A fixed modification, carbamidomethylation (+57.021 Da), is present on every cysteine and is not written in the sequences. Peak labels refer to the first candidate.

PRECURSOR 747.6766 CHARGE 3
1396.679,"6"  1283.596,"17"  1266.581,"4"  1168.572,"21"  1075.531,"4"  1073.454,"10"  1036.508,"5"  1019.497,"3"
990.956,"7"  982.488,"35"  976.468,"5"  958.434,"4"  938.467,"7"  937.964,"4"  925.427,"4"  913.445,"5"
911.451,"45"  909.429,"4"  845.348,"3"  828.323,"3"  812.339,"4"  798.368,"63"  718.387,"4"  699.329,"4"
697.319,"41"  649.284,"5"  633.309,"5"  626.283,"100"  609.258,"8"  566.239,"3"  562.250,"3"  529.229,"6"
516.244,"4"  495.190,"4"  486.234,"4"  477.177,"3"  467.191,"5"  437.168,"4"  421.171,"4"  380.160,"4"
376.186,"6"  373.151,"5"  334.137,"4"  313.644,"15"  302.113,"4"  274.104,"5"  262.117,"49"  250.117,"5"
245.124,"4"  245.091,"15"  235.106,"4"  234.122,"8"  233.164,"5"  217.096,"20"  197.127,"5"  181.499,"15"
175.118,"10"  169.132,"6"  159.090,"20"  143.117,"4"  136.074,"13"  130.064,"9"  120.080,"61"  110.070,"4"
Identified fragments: y1 at 175.118 | y4 at 529.229 | y5 at 626.283 | y5^2 at 313.644 | y6 at 697.319 | y7 at 798.368 | y8 at 911.451 | y9 at 982.488 | y10 at 1168.572 | y11 at 1283.596 | y12 at 1396.679 | b2 at 262.117 | b7 at 845.348 | b8 at 958.434 | b9 at 1073.454 | y5-NH3 at 609.258 | y11-NH3 at 1266.581 | b2-NH3 at 245.091 | b4-NH3 at 495.190 | b7-NH3 at 828.323 | a2 at 234.122 | int SAD at 274.104 | int DW at 302.113 | int ADF at 334.137 | int DWA at 373.151 | int DFL at 376.186 | int SADF at 421.171 | int YSAD at 437.168 | int LDWA at 486.234 | immonium H at 110.070 | immonium F at 120.080 | immonium Y at 136.074 | immonium W at 159.090
Assignment: FNYSADFLDWALTAPGCHR [99%]
Molecular formula: C102H141N27O29S | Calculated monoisotopic mass: 2240.0109 Da | Intensity explained: 78% | Bond coverage: 11 of 18 | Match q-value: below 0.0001 | Source protein: Glycylpeptide N-tetradecanoyltransferase (TGME49_209160, A0A125YVL2) | Stretches of unproven order: F1-N2, Y3-F7, G16-H18

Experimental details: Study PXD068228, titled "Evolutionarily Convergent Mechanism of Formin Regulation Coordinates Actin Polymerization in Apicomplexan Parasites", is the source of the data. Organism(s): Toxoplasma gondii ME49. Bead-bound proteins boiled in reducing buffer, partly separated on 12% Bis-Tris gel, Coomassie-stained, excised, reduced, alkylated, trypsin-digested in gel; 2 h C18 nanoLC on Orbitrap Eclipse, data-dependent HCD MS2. Sample conditions: strain: ME49; extract: in-gel tryptic digest. enzyme=trypsin. For these measurements the instrument was Orbitrap Eclipse.